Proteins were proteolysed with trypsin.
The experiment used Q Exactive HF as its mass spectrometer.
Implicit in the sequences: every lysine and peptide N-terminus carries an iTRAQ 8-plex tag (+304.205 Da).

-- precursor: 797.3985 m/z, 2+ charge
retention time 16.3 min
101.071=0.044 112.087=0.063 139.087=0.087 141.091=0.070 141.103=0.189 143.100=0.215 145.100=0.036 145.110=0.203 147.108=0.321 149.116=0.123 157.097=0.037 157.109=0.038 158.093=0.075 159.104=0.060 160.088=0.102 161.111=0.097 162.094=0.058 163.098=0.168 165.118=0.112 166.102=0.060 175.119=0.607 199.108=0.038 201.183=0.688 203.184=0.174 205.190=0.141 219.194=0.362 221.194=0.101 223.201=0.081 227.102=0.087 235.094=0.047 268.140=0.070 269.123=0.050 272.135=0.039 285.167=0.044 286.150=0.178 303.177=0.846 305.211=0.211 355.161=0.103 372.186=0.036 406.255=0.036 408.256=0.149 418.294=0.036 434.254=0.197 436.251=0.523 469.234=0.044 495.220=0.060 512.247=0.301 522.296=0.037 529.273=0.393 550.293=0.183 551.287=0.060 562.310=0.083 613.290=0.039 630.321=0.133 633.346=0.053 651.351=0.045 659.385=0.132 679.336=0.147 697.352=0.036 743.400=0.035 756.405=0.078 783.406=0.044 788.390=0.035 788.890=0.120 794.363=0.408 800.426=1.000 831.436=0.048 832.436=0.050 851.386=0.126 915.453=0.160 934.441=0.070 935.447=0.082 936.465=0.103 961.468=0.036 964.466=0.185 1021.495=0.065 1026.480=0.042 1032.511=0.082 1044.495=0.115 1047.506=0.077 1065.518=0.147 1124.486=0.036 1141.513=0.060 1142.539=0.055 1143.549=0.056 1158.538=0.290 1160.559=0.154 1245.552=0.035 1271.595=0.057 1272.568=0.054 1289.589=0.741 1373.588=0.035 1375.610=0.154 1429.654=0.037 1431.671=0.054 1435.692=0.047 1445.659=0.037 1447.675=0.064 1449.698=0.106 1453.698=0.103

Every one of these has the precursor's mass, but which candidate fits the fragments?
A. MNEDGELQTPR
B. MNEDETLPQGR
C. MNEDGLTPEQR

Selected: C, MNEDGLTPEQR. Compare the matched b and y ions: 11 for A, 9 for B and 16 for C.

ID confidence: 99%
Fragment annotation:
mz,ion
101.071,Imm-Q
112.087,Imm-R-NH3
157.109,y1-H2O
158.093,y1-NH3
175.119,y1
199.108,TP internal
227.102,PE internal
285.167,y2-H2O
286.150,y2-NH3
303.177,y2
305.211,tag ion
355.161,PEQ internal
408.256,a1
436.251,b1
512.247,y4-NH3
522.296,a2
529.273,y4
550.293,b2
613.290,y5-NH3
630.321,y5
679.336,b3
743.400,y6
783.406,y7-NH3
788.390,precursor-H2O^2
794.363,b4
800.426,y7
851.386,b5
915.453,y8
964.466,b6
1026.480,y9-H2O
1044.495,y9
1047.506,b7-H2O
1065.518,b7
1141.513,y10-NH3
1158.538,y10